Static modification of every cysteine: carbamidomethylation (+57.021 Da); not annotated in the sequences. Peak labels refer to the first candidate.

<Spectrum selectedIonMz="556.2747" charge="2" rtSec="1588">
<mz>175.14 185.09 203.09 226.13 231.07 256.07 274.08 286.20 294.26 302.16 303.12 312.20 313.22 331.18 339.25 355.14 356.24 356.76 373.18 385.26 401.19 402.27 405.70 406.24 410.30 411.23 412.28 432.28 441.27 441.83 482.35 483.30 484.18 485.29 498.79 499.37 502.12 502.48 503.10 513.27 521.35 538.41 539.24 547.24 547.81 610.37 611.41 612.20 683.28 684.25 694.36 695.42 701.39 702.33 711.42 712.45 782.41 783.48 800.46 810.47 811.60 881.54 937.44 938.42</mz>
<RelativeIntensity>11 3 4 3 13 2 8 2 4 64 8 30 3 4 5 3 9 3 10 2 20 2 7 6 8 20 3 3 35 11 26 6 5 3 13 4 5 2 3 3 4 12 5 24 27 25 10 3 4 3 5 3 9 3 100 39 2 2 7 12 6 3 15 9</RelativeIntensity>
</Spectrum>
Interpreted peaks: 711.42 (y(6)) | 302.16 (b(3)) | 712.45 (y(6) 13C) | 441.27 (y(8)^2) | 312.20 (y(2)) | 482.35 (y(4)) | 610.37 (y(5)) | 547.24 (p-H2O^2) | 401.19 (b(4)) | 411.23 (y(3)) | 937.44 (b(9)) | 231.07 (b(2)) | 498.79 (y(9)^2) | 810.47 (y(7)) | 175.14 (y(1)) | 373.18 (a(4)) | 611.41 (y(5) 13C) | 701.39 (b(7)) | 356.24 (y(6)^2) | 938.42 (b(9) 13C) | 274.08 (a(3)) | 800.46 (b(8)) | 483.30 (y(4) 13C) | 811.60 (y(7) 13C) | 694.36 (y(6)-NH3) | 683.28 (b(7)-H2O) | 203.09 (a(2)) | 294.26 (y(2)-H2O) | 881.54 (y(8)) | 702.33 (b(7) 13C) | 412.28 (y(3) 13C) | 402.27 (b(4) 13C) | 782.41 (b(8)-H2O)
Likeliest peptide: DDAVTQAVHR, probability 0.99
Mods: none
Calculated monoisotopic mass: 1110.5418 Da
Explained intensity: 78%
Cleavages seen: 9 of 9
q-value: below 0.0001
From protein: Uncharacterized protein (AB1Y20_007492, A0AB34IVK8)
Species: Prymnesium parvum
Neutral mass: 1110.535 Da

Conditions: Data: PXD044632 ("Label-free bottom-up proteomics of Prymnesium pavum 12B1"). The specimen is from Prymnesium parvum. Sample details: strain: 12B1; material: lyophilized cell pellet; extract: tryptic peptides (urea/SDS lysate). For digestion, trypsin was used. Instrument = Orbitrap Fusion; fragmentation = CID. Low-resolution MS/MS; allow 0.5 m/z on fragment masses.